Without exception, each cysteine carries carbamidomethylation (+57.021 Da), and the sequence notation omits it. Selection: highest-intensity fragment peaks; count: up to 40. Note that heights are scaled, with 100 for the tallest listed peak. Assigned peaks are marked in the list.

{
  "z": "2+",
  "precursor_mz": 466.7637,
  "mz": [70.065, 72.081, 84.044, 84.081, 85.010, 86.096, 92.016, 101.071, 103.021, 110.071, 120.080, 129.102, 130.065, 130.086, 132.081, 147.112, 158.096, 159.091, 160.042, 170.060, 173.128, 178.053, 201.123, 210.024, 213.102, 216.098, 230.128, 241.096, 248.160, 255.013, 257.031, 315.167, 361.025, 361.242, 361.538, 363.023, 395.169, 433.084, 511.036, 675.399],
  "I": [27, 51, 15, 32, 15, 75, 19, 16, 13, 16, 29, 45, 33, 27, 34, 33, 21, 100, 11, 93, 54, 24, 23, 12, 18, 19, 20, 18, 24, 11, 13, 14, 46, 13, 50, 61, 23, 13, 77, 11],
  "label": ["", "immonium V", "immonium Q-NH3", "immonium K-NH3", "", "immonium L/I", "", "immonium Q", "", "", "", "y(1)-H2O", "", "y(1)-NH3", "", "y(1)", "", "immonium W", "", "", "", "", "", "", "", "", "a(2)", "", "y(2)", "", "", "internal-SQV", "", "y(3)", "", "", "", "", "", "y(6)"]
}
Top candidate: WASQVLTK, 0.98
Molecular formula: C43H69N11O12
Calculated monoisotopic mass: 931.5127 Da
Precursor error: +0.1 ppm
Intensity explained: 38%
Protein's organism: Mus musculus
Precursor neutral mass: 931.513 Da
Order not fixed by the main ion series: W1-A2, S3-V5

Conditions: The origin of the sample is Mus musculus. Conditions of this sample: strain: C57BL/6J; material: testis; time: 8 weeks of age; extract: calmodulin immunoprecipitation eluate. Proteolysis was carried out with trypsin. Recorded on Q Exactive HF. Fragments with a clear isotope pattern were recalculated as singly charged ions.